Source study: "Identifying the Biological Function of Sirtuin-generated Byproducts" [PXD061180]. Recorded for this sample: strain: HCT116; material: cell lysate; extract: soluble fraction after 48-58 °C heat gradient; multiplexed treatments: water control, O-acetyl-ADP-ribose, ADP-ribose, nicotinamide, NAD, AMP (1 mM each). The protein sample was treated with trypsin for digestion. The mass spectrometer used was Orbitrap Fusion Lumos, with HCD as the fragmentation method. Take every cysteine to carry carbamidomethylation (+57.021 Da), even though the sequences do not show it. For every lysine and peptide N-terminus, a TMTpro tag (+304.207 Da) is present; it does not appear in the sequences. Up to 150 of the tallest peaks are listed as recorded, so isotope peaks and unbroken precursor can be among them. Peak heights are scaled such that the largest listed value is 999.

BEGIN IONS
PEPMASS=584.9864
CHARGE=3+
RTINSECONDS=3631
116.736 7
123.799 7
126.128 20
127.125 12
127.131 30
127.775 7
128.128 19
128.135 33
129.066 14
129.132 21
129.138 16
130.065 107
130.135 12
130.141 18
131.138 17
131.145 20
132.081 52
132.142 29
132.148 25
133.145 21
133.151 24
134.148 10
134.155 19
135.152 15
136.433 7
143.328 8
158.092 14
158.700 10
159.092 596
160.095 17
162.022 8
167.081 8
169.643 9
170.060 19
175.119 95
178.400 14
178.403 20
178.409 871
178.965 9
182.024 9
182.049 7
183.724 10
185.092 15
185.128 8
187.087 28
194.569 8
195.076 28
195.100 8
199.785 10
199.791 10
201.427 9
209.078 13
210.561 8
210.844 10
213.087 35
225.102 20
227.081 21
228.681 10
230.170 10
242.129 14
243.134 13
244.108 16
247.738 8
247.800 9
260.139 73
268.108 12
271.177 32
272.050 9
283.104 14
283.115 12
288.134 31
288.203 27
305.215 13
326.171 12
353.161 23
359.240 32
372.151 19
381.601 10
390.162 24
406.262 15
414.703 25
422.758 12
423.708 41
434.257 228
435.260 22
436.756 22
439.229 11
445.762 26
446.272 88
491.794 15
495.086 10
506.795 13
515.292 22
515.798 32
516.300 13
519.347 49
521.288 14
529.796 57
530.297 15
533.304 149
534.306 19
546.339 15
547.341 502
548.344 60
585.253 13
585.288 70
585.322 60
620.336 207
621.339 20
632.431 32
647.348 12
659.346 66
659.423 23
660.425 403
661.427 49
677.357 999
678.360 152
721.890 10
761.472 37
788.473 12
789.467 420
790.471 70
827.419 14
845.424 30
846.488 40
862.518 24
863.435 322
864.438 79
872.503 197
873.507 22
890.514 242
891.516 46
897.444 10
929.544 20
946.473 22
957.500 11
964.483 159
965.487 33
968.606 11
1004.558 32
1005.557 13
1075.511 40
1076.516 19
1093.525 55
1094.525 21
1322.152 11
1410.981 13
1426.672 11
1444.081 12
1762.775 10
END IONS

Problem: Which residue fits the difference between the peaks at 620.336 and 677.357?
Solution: The spacing of 57.021 matches glycine (G), whose residue mass is 57.021.

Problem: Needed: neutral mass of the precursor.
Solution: 1751.937 Da, which is the difference m/z − 1.00728 multiplied by 3.

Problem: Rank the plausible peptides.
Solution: ELLETWGSSSAIR
Chance of being right: 0.99

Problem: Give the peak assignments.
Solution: 175.119 y1+, 288.203 y2+, 359.240 y3+, 446.272 y4+, 533.304 y5+, 620.336 y6+, 677.357 y7+, 863.435 y8+, 964.483 y9+, 1093.525 y10+, 434.257 b1+, 547.341 b2+, 660.425 b3+, 789.467 b4+, 890.514 b5+, 158.092 y1-NH3+, 271.177 y2-NH3+, 515.292 y5-H2O+, 659.346 y7-H2O+, 845.424 y8-H2O+, 423.708 y8-NH3++, 946.473 y9-H2O+, 1075.511 y10-H2O+, 872.503 b5-H2O+, 406.262 a1+, 519.347 a2+, 632.431 a3+, 761.472 a4+, 862.518 a5+, 185.128 int. AI, 243.134 int. LE, 244.108 int. WG, 260.139 int. TW-CO, 288.134 int. TW, 159.092 immonium W, 305.215 cleaved tag, 126.128 tag reporter, 127.125 tag reporter, 127.131 tag reporter, 128.128 tag reporter, 128.135 tag reporter, 129.132 tag reporter, 129.138 tag reporter, 130.135 tag reporter, 130.141 tag reporter, 131.138 tag reporter, 131.145 tag reporter, 132.142 tag reporter, 132.148 tag reporter, 133.145 tag reporter, 133.151 tag reporter, 134.148 tag reporter, 134.155 tag reporter, 135.152 tag reporter, 160.095 immonium W 13C, 435.260 b1+ 13C, 516.300 y5-H2O+ 13C, 534.306 y5+ 13C, 548.344 b2+ 13C, 621.339 y6+ 13C, 661.427 b3+ 13C, 678.360 y7+ 13C, 790.471 b4+ 13C, 864.438 y8+ 13C, 873.507 b5-H2O+ 13C, 891.516 b5+ 13C, 965.487 y9+ 13C, 1076.516 y10-H2O+ 13C, 1094.525 y10+ 13C

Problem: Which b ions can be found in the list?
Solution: b1, b2, b3, b4 and b5.

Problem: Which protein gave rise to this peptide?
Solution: Telomere length regulation protein TEL2 homolog (TELO2, Q9Y4R8), residues 338 to 350.